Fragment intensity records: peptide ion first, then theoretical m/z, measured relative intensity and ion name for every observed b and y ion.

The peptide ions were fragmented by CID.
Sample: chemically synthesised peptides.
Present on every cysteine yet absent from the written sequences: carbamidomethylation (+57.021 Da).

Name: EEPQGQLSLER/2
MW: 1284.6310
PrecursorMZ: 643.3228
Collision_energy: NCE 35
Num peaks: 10
304.16 30 y2
417.25 40 y3
465.75 20 y8^2
504.28 100 y4
514.28 999 y9^2
617.36 120 y5
745.42 20 y6
782.37 10 b7
802.44 80 y7
1027.55 50 y9

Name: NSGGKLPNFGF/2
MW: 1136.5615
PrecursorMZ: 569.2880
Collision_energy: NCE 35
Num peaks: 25
166.09 60 y1
202.08 190 b2
223.11 150 y2
259.10 50 b3
316.13 80 b4
370.18 140 y3
384.70 10 b8^2
440.24 50 y8^2
444.22 360 b5
458.24 360 b9^2
468.75 200 y9^2
484.22 80 y4
486.75 769 b10^2
512.27 350 y10^2
557.30 460 b6
581.27 519 y5
654.36 30 b7
694.36 420 y6
768.40 190 b8
822.45 100 y7
879.47 280 y8
915.47 280 b9
936.49 999 y9
972.49 200 b10
1023.53 20 y10

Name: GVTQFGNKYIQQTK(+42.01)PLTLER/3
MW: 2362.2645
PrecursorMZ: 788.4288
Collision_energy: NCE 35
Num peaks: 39
304.16 10 y2
364.72 20 y6^2
417.25 60 y3
449.77 20 y7^2
498.25 10 b9^2
500.30 30 y8^2
518.29 60 y4
533.27 40 b5
554.79 20 b10^2
564.32 60 y9^2
618.82 120 b11^2
628.35 100 y10^2
631.38 10 y5
682.85 100 b12^2
684.90 30 y11^2
704.34 20 b7
728.43 999 y6
733.38 90 b13^2
766.43 20 y12^2
818.43 450 b14^2
832.43 30 b8
887.50 20 y14^2
898.54 190 y7
916.01 150 y15^2
923.50 60 b16^2
974.02 60 b17^2
989.54 80 y16^2
995.49 50 b9
999.58 120 y8
1030.56 20 b18^2
1053.57 10 y17^2
1095.08 60 b19^2
1104.09 20 y18^2
1108.58 130 b10
1127.64 60 y9
1236.64 70 b11
1255.70 20 y10
1364.70 20 b12
1465.74 20 b13

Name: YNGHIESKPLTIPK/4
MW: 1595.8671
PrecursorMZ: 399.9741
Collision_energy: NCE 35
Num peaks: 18
147.11 40 y1
244.17 50 y2
278.11 40 b2
335.14 90 b3
357.25 30 y3
375.90 70 y10^3
380.53 20 b10^3
421.59 50 y11^3
440.59 639 y12^3
442.28 70 y8^2
458.30 30 y4
472.19 20 b4
478.61 999 y13^3
506.81 40 y9^2
563.35 60 y10^2
660.39 10 y12^2
668.43 60 y6
677.36 20 b12^2

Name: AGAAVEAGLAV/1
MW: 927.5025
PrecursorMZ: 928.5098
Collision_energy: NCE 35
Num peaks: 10
499.25 40 b6
559.31 20 y6
570.29 60 b7
627.31 50 b8
658.38 10 y7
729.41 20 y8
740.39 609 b9
800.45 20 y9
811.43 999 b10
857.47 20 y10

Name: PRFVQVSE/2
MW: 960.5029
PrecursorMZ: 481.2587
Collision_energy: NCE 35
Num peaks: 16
148.06 170 y1
235.09 639 y2
254.16 40 b2
314.68 90 b5^2
334.16 130 y3
364.22 190 b6^2
401.23 20 b3
407.73 579 b7^2
432.73 30 y7^2
462.22 120 y4
500.30 200 b4
561.29 10 y5
628.36 400 b5
708.36 20 y6
727.42 999 b6
814.46 250 b7